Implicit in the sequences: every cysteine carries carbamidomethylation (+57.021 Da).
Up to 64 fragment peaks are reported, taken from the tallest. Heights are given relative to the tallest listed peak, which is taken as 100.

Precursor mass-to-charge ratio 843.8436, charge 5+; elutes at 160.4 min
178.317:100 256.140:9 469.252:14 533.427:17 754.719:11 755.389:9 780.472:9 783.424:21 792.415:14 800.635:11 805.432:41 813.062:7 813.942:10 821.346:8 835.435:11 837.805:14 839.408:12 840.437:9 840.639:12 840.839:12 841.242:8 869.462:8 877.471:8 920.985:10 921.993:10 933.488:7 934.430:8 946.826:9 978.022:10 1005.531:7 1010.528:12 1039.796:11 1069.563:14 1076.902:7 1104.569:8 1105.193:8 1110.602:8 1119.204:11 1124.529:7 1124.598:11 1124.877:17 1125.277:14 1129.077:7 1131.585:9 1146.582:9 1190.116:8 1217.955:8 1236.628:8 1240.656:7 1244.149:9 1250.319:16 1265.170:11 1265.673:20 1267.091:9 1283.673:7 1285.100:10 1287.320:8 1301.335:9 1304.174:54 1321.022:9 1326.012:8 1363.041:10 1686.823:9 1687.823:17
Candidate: THNVLVVDDEPKLCDLLTQALSQNGIQVFSAGNGLHALK (90%)
Modifications: only the fixed ones | Formula: C184H300N52O59S | Precursor mass error: +0.5 ppm | Intensity explained: 35% | Backbone bonds with an ion: 12 of 38 | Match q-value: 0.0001 | Measured neutral mass: 4214.182 Da
Labelled peaks: 1304.174 [c23(2+)]; 805.432 [z16(2+)]; 792.415 [b21(3+)]; 469.252 [c4]; 1069.563 [z30(3+)]; 1010.528 [c9]; 840.839 [parent-NH3(5+) M+2]; 840.639 [parent-NH3(5+) M+1]; 754.719 [b20(3+)]; 920.985 [y18(2+)]; 840.437 [parent-NH3(5+)]; 256.140 [c2]; 1301.335 [c36(3+)]; 1131.585 [b20(2+)]; 1321.022 [z37(3+)]; 780.472 [c7]; 869.462 [z17(2+)]; 1217.955 [c34(3+)]; 1236.628 [c11]; 877.471 [y17(2+)]; 1104.569 [c19(2+)]

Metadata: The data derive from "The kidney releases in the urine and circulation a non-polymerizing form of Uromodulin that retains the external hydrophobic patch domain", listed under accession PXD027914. Sample details: organism: Homo sapiens; method: Orbitrap Fusion Lumos, trypsin digest, EThcD. The digest was prepared with trypsin. The fragmentation method was EThcD.